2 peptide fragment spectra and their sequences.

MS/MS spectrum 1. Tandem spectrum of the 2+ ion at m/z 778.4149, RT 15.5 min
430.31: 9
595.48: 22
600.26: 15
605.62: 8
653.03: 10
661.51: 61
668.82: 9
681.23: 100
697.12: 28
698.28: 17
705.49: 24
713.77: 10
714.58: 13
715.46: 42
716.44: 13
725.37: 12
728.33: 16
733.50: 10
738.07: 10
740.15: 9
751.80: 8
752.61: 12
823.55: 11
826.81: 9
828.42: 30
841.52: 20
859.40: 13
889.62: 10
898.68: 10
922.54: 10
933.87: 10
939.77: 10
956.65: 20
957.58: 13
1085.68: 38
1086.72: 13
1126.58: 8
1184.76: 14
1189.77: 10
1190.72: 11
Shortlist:
#1 FSHVEKLGNNPVSK [very strong]
Matched peaks:
430.31: 9 y4
595.48: 22 ?
600.26: 15 b5
605.62: 8 ?
653.03: 10 ?
661.51: 61 y12 2+
668.82: 9 ?
681.23: 100 ?
697.12: 28 ?
698.28: 17 ?
705.49: 24 ?
713.77: 10 ?
714.58: 13 ?
715.46: 42 y7
716.44: 13 y7 isotope
725.37: 12 ?
728.33: 16 b6
733.50: 10 ?
738.07: 10 ?
740.15: 9 ?
751.80: 8 ?
752.61: 12 ?
823.55: 11 b7-H2O
826.81: 9 ?
828.42: 30 y8
841.52: 20 b7
859.40: 13 ?
889.62: 10 ?
898.68: 10 b8
922.54: 10 ?
933.87: 10 ?
939.77: 10 ?
956.65: 20 y9
957.58: 13 y9 isotope
1085.68: 38 y10
1086.72: 13 y10 isotope
1126.58: 8 b10
1184.76: 14 y11
1189.77: 10 ?
1190.72: 11 ?

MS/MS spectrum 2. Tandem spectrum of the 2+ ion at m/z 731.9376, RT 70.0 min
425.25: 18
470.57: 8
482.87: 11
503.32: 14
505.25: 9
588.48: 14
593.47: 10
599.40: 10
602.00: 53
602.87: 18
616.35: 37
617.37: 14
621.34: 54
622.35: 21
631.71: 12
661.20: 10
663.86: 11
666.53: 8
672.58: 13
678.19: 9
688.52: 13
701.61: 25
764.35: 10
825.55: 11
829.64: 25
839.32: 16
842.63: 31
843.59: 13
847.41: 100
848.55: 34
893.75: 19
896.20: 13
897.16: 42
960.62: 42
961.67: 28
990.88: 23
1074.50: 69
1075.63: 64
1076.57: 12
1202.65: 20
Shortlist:
#1 FLKNIILPVYDK [very strong]
Matched peaks:
425.25: 18 y3
470.57: 8 ?
482.87: 11 ?
503.32: 14 b4
505.25: 9 ?
588.48: 14 a5
593.47: 10 ?
599.40: 10 b5-NH3
602.00: 53 y10 2+
602.87: 18 ?
616.35: 37 b5
617.37: 14 b5 isotope
621.34: 54 y5
622.35: 21 y5 isotope
631.71: 12 ?
661.20: 10 ?
663.86: 11 ?
666.53: 8 ?
672.58: 13 ?
678.19: 9 ?
688.52: 13 ?
701.61: 25 ?
764.35: 10 ?
825.55: 11 b7-NH3
829.64: 25 ?
839.32: 16 ?
842.63: 31 b7
843.59: 13 b7 isotope
847.41: 100 y7
848.55: 34 y7 isotope
893.75: 19 ?
896.20: 13 ?
897.16: 42 ?
960.62: 42 y8
961.67: 28 y8 isotope
990.88: 23 ?
1074.50: 69 y9
1075.63: 64 ?
1076.57: 12 ?
1202.65: 20 y10

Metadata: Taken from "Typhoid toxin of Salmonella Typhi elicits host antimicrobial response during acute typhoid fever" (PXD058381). The sample was sourced from Homo sapiens. Sample conditions: material: blood plasma, immunodepleted of 14 abundant proteins. For digestion, trypsin was used. Recorded with CID fragmentation (instrument: LTQ Orbitrap Elite). Fragments were measured at unit resolution, so match them within 0.5 m/z.